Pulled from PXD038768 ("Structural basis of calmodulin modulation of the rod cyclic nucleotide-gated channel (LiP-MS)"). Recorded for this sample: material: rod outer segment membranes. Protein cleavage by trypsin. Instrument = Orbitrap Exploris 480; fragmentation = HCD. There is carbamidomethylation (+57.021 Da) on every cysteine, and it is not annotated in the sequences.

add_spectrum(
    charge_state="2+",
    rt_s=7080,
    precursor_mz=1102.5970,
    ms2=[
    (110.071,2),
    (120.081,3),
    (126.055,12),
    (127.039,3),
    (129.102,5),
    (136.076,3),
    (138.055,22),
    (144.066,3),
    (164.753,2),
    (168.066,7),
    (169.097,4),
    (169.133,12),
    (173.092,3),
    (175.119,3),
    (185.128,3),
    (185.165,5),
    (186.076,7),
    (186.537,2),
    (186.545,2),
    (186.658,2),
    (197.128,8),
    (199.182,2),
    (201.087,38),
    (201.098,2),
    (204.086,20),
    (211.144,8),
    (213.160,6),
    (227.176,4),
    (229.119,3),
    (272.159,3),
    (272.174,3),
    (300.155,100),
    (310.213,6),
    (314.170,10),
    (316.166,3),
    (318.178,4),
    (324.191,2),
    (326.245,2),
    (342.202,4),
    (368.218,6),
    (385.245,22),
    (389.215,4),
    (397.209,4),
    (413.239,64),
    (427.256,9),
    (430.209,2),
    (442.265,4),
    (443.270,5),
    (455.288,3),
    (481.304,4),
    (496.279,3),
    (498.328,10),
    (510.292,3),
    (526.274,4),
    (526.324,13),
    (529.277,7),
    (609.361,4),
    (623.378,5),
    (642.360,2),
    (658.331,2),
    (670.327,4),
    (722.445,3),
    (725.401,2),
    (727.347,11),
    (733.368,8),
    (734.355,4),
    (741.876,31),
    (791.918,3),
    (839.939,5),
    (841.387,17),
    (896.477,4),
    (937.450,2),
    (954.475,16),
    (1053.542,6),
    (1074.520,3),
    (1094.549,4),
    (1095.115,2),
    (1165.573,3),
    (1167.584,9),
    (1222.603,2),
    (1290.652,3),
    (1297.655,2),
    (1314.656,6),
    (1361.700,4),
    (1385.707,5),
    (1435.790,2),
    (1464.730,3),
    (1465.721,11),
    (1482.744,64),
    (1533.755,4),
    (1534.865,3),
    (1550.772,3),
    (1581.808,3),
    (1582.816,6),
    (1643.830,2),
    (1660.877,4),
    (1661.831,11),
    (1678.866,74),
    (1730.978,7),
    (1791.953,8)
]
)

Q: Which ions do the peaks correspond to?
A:
m/z 300.155: b(3)
m/z 1678.866: y(17)
m/z 413.239: b(4)
m/z 1482.744: y(15)
m/z 201.087: b(2)
m/z 741.876: y(15)++
m/z 385.245: a(4)
m/z 841.387: y(9)
m/z 954.475: y(10)
m/z 526.324: b(5)
m/z 169.133: int(PV-CO)
m/z 727.347: y(8)
m/z 1661.831: y(17)-NH3
m/z 1465.721: y(15)-NH3
m/z 498.328: a(5)
m/z 1167.584: y(12)
m/z 211.144: int(LP)
m/z 1791.953: y(18)
m/z 197.128: int(PV)
m/z 733.368: y(15)-NH3++
m/z 529.277: int(PAFNV)
m/z 1314.656: y(13)
m/z 310.213: int(LPV)
m/z 213.160: int(VI)
m/z 1053.542: y(11)
m/z 839.939: y(17)++
m/z 185.165: int(VI-CO)
m/z 623.378: b(6)
m/z 129.102: y(1)-H2O
m/z 896.477: y(18)++
m/z 227.176: int(IL)
m/z 526.274: y(5)
m/z 169.097: int(PA)
m/z 389.215: y(4)
m/z 670.327: y(7)
m/z 318.178: y(3)
m/z 342.202: int(EVI)
m/z 229.119: int(EV)
m/z 1464.730: y(15)-H2O
m/z 455.288: int(EVIL)
m/z 272.159: a(3)
m/z 722.445: b(7)
m/z 1534.865: b(15)
m/z 120.081: imm. F
m/z 316.166: int(PAF)
m/z 173.092: a(2)
m/z 1581.808: y(16)
m/z 642.360: int(PAFNVI)
m/z 430.209: int(PAFN)
m/z 937.450: y(10)-NH3
m/z 326.245: int(VIL)
m/z 324.191: int(EVI-H2O)
m/z 110.071: imm. H
m/z 199.182: int(IL-CO)

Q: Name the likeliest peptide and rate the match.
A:
* AEVILPVPAFNVINGGSHAGNK: high

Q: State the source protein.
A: Alpha-enolase (ENO1, Q9XSJ4), residues 141 to 162.

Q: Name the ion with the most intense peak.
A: Ion b(3) is the peak at m/z 300.155: the first 3 residues (AEV), charge 1+.

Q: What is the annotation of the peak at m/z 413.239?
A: At m/z 413.239: b(4), corresponding to the first 4 residues (AEVI), charge 1+.

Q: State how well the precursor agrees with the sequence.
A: Computed m/z 1102.5948, giving +2.0 ppm error.